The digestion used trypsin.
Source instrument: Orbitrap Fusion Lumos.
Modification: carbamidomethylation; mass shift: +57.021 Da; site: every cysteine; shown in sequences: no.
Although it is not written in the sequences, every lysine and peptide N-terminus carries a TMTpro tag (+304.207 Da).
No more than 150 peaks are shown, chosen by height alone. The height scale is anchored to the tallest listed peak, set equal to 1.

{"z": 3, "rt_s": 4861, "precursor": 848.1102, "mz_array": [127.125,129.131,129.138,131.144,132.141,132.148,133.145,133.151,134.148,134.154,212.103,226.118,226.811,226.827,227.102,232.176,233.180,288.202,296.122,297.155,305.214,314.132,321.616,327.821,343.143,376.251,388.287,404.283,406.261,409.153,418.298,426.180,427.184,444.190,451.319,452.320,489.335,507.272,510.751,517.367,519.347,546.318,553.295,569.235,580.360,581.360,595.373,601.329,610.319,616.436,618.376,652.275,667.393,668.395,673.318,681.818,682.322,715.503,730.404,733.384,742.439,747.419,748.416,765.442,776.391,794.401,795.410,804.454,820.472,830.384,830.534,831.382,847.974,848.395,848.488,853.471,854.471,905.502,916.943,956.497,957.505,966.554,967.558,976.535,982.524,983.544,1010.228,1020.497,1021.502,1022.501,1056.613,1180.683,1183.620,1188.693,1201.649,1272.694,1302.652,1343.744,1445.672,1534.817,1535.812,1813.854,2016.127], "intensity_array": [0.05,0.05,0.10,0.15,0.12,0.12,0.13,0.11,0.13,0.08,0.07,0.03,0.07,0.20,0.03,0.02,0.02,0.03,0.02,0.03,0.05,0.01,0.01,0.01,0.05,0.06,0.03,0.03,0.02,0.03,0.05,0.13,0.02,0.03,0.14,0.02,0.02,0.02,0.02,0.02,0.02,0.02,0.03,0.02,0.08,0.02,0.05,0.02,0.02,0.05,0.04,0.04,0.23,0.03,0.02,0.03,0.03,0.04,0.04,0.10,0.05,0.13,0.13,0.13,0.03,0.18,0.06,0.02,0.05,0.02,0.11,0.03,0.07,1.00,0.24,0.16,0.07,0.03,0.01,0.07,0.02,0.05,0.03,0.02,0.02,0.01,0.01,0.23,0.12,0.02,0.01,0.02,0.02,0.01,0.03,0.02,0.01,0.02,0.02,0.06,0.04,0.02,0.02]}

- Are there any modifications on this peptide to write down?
  Yes - oxidation on M2.

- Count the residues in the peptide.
  17 amino acid residues.

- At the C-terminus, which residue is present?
  Lysine (K).

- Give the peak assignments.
  y1 +K 451.32, y2 +E 580.36, y3 +S 667.39, y4 +W 853.47, y5 +L 966.55, y7 +TI 1180.68, b1 +T 406.26, b2 +M(ox) 553.30, b3 +G 610.32, b5 +PS 794.40, b7 +PE 1020.50, b3-CH4SO 546.32, b5-CH4SO 730.40, b5-H2O 776.39, b7-CH4SO 956.50, b11-H2O 1445.67, SPE-H2O internal 296.12, SPE internal 314.13, PNM internal 343.14, PNMT internal 444.19, PEPNM internal 569.24, whole tag 305.21, reporter 127.13, reporter 129.13, reporter 129.14, reporter 131.14, reporter 132.14, reporter 132.15, reporter 133.15, reporter 133.15, reporter 134.15, reporter 134.15, y1 isotope 452.32, y2 isotope 581.36, y3 isotope 668.40, b5 isotope 795.41, y4 isotope 854.47, b7-CH4SO isotope 957.51, y5 isotope 967.56, b7 isotope 1021.50, b7 2nd isotope 1022.50

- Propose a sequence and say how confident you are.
  TM(ox)GPSPEPNMTILWSEK
Estimated confidence: very high

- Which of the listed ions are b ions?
  b1, b2, b3, b5 and b7.

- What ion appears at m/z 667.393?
  The ion y3 gives the peak at m/z 667.393; it corresponds to the last 3 residues (SEK), charge 1+.

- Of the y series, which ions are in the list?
  y1, y2, y3, y4, y5 and y7.